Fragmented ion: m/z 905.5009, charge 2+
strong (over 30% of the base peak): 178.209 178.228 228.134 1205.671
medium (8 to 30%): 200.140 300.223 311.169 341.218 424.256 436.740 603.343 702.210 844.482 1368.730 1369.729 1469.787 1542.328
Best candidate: LNITYPMLFK[GG]LTNK
ID confidence: more likely than not
Lower-ranked matches: LNITYPMLFKLTNK[GG] (less likely)
Neutral mass: 1808.987 Da
What each peak is under the best match:
200.140  a2
228.134  b2
341.218  b3
424.256  b4-18
603.343  y9^2
1205.671  y9
1368.730  y10
1469.787  y11

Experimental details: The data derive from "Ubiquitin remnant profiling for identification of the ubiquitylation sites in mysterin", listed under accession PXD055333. Origin (species): Homo sapiens. Experimental condition: strain: HEK293T; material: cells; genotype: mysterin ATPase mutant (K2426A/K2775A) overexpression; extract: K-ε-GG ubiquitin remnant peptide enrichment. The digesting enzyme was trypsin. How were the spectra acquired? On Orbitrap Fusion Lumos, using HCD.